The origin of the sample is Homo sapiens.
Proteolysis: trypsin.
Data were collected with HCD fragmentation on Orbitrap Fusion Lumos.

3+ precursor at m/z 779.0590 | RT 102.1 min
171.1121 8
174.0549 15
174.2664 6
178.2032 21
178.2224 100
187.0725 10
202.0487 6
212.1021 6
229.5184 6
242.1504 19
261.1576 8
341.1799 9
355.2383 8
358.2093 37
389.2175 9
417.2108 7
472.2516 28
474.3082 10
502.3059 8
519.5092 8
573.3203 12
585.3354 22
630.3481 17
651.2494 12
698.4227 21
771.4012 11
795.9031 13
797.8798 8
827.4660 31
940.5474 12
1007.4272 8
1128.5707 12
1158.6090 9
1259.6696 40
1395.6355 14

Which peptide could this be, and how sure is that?
* GLAFIQDPDGYW(diox)IEILNPNK (90%)

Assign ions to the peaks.
* 171.1121 = b2
* 212.1021 = internal-NP
* 242.1504 = b3
* 261.1576 = y2
* 341.1799 = y3-NH3
* 358.2093 = y3
* 389.2175 = b4
* 472.2516 = y4
* 474.3082 = a5
* 502.3059 = b5
* 585.3354 = y5
* 698.4227 = y6
* 795.9031 = y13++
* 827.4660 = y7
* 940.5474 = y8
* 1158.6090 = y9
* 1395.6355 = b12

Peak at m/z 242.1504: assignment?
m/z 242.1504 is b3: the first 3 residues (GLA), charge 1+.